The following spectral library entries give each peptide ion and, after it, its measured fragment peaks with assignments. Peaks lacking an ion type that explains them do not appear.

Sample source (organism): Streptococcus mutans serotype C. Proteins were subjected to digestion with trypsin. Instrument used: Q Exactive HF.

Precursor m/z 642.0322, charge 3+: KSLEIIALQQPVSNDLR
(157.132,28) = int(IA-28)
(169.133,105) = int(PV-28)
(173.127,15) = int(SL-28)
(175.118,113) = y_1
(185.128,61) = int(IA)
(197.128,27) = int(PV)
(201.122,44) = int(SL)
(215.137,21) = int(LE-28)
(242.149,55) = int(LQ)
(243.132,26) = int(LE)
(257.124,24) = int(QQ)
(288.202,395) = y_2
(298.213,17) = int(IIA)
(317.109,18) = int(SND)
(330.165,47) = int(SLE)
(378.233,23) = b_7^2+
(400.714,62) = y_7^2+
(443.248,22) = int(SLEI)
(455.742,21) = y_8-18^2+
(458.255,21) = b_4
(513.229,29) = int(PVSND)
(517.276,18) = y_4
(543.347,25) = a_5
(571.342,138) = b_5
(604.302,248) = y_5
(684.427,162) = b_6
(703.374,119) = y_6
(727.468,18) = a_7
(737.450,23) = b_7-18
(755.464,372) = b_7
(783.404,20) = y_7-17
(800.422,1000) = y_7
(868.546,141) = b_8
(910.469,29) = y_8-18
(911.454,122) = y_8-17
(928.479,89) = y_8
(996.600,55) = b_9
(1039.504,30) = y_9-17
(1056.529,23) = y_9
Chance of being right: 99%

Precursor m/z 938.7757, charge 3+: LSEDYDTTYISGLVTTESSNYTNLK
(201.124,182) = b_2
(258.144,146) = int(ISG)
(260.197,103) = y_2
(332.107,99) = int(SED)
(357.211,112) = y_3-17
(374.238,368) = y_3
(458.257,99) = y_4-17
(475.287,587) = y_4
(638.349,321) = y_5
(752.381,167) = y_6
(839.418,411) = y_7
(907.357,126) = b_8-18
(926.462,1000) = y_8
(1037.490,131) = y_9-18
(1038.482,134) = y_9-17
(1055.501,601) = y_9
(1070.423,154) = b_9-18
(1088.426,417) = b_9
(1156.547,520) = y_10
(1239.569,108) = y_11-18
(1257.595,1000) = y_11
(1345.567,164) = b_12
(1356.651,175) = y_12
Chance of being right: 99%

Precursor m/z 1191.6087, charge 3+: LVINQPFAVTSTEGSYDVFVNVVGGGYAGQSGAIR
(247.145,45) = int(VF)
(279.099,22) = int(YD)
(288.204,40) = y_2
(313.187,41) = int(VNV)
(316.168,64) = int(PFA)
(326.245,54) = b_3
(356.194,107) = int(INQ)
(359.238,18) = y_3
(361.188,58) = int(FVN)
(415.235,51) = int(PFAV)
(416.262,52) = y_4
(423.152,40) = int(GSYD)
(440.288,42) = b_4
(455.260,76) = int(VINQ)
(460.254,44) = int(VFVN)
(503.293,103) = y_5
(551.320,58) = b_5-17
(568.346,180) = b_5
(631.349,38) = y_6
(688.374,264) = y_7
(759.410,213) = y_8
(812.463,38) = b_7
(866.480,43) = b_8-17
(883.499,84) = b_8
(922.483,92) = y_9
(965.547,56) = b_9-17
(979.490,159) = y_10
(982.577,171) = b_9
(1036.515,308) = y_11
(1075.519,21) = y_12-18
(1076.509,23) = y_12-17
(1083.611,55) = b_10
(1093.537,1000) = y_12
(1291.678,126) = y_14
(1388.696,21) = y_15-17
(1405.715,352) = y_15
(1504.796,120) = y_16
(1651.860,94) = y_17
Chance of being right: 99%